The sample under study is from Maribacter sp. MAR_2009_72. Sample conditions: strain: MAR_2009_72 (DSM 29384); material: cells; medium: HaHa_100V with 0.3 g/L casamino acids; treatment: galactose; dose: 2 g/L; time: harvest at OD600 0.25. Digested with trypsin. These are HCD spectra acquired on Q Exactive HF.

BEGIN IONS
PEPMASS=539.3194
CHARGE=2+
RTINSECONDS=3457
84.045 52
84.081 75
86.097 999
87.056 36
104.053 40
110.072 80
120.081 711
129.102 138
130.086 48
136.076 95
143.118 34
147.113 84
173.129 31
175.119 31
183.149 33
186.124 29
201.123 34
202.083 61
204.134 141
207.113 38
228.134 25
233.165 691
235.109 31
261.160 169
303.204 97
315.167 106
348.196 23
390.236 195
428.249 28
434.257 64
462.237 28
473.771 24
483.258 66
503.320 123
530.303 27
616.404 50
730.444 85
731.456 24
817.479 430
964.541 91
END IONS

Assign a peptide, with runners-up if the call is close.
LFSNLLSVGK
ID confidence: 0.99
Other contenders: none in contention

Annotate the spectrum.
147.113 -> y1, 204.134 -> y2, 303.204 -> y3, 390.236 -> y4, 503.320 -> y5, 616.404 -> y6, 730.444 -> y7, 817.479 -> y8, 964.541 -> y9, 261.160 -> b2, 348.196 -> b3, 462.237 -> b4, 129.102 -> y1-18, 130.086 -> y1-17, 186.124 -> y2-18, 473.771 -> y9-18^2, 233.165 -> a2, 173.129 -> internal LS-28, 201.123 -> internal LS, 202.083 -> internal SN, 207.113 -> internal FS-28, 228.134 -> internal NL, 235.109 -> internal FS, 315.167 -> internal SNL, 428.249 -> internal SNLL, 84.081 -> imm. K-17, 86.097 -> imm. L/I, 87.056 -> imm. N, 120.081 -> imm. F

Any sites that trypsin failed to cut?
No missed cleavages.

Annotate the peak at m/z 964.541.
The ion at m/z 964.541 is y9, corresponding to the last 9 residues (FSNLLSVGK), charge 1+.